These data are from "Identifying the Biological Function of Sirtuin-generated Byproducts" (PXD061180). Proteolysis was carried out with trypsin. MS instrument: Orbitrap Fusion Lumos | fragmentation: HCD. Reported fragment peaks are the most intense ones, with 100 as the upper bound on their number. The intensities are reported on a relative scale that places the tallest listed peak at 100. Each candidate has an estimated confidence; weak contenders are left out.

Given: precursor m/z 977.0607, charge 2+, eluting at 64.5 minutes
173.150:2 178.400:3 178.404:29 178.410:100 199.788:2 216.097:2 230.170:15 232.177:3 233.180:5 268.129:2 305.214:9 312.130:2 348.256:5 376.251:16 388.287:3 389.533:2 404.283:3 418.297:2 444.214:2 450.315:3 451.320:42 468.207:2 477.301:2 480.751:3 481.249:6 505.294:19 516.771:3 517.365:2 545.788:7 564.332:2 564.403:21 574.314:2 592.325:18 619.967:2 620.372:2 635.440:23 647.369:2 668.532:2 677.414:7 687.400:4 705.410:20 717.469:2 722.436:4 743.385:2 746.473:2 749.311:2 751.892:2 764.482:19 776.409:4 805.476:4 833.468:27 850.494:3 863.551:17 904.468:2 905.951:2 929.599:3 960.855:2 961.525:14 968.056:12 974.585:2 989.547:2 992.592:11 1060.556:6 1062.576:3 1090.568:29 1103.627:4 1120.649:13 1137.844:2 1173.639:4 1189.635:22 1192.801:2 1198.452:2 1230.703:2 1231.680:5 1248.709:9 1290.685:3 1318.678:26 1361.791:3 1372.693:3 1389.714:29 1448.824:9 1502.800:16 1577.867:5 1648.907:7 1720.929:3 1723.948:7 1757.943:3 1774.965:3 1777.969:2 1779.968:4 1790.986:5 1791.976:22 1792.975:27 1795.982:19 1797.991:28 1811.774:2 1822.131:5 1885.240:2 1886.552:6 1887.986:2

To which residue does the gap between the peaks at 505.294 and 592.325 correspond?
The spacing comes out at 87.031. That corresponds to serine (S), residue mass 87.032.

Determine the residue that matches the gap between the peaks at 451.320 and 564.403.
A gap of 113.083 fits leucine or isoleucine (L/I), residue mass 113.084.

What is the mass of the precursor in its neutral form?
Result 1952.107 Da; calc: (m/z − 1.00728) × 2.

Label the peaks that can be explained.
305.214 = whole tag | 348.256 = a1 | 376.251 = b1 | 451.320 = y1 | 477.301 = a2 | 505.294 = b2 | 564.332 = a3 | 564.403 = y2 | 574.314 = b3-H2O | 592.325 = b3 | 635.440 = y3 | 677.414 = a4 | 687.400 = b4-H2O | 705.410 = b4 | 746.473 = y4-H2O | 764.482 = y4 | 805.476 = a5 | 833.468 = b5 | 863.551 = y5 | 961.525 = b6 | 968.056 = precursor-H2O++ | 974.585 = y6-H2O | 992.592 = y6 | 1062.576 = a7 | 1090.568 = b7 | 1103.627 = y7-NH3 | 1120.649 = y7 | 1189.635 = b8 | 1230.703 = y8-H2O | 1231.680 = y8-NH3 | 1248.709 = y8 | 1290.685 = a9 | 1318.678 = b9 | 1361.791 = y9 | 1372.693 = b10-NH3 | 1389.714 = b10 | 1448.824 = y10 | 1502.800 = b11 | 1577.867 = y11

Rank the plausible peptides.
(tmtpro)-AESLQQEVEALK(tmtpro)
Confidence: confident

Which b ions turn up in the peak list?
b1, b2, b3, b4, b5, b6, b7, b8, b9, b10 and b11.

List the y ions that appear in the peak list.
y1, y2, y3, y4, y5, y6, y7, y8, y9, y10 and y11.

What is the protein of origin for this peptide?
Dynactin subunit 1 (DCTN1, Q14203), residues 318 to 329.